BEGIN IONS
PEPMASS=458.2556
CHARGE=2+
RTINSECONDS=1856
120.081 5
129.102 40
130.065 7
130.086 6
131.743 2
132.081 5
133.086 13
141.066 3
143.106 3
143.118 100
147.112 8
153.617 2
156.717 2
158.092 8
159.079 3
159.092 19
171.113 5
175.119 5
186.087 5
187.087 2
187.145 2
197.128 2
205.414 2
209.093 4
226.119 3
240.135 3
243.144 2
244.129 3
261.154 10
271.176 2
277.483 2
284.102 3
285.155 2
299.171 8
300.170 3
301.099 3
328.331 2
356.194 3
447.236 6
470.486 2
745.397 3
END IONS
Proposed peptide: GINALWNK
Estimated confidence: 99%
Lower-ranked matches: none
Modified residues: none; Elemental formula: C42H66N12O11; Precursor mass error: -0.8 ppm; Share of listed intensity explained: 74%; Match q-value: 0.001; Measured neutral mass: 914.497 Da; Residues the ladder does not order: G1-I2
Peaks accounted for: y1-H2O at 129.102, y1-NH3 at 130.086, a2 at 143.118, y1 at 147.112, int. NA-CO at 158.092, imm. W at 159.092, b2 at 171.113, int. NA at 186.087, y2-H2O at 243.144, y2-NH3 at 244.129, y2 at 261.154, b3 at 285.155, int. INA at 299.171, int. LW at 300.170, b4 at 356.194, y3 at 447.236, y6 at 745.397

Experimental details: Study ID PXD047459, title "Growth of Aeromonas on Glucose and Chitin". Species listed for the study: Aeromonas bestiarum and Aeromonas rivuli. Experimental condition: strain: DSM 13956; material: culture supernatant (secretome); medium: M9 minimal medium with amorphous chitin 0.5 g/L. The digest was prepared with trypsin. MS2 spectra: HCD, acquired on Q Exactive HF.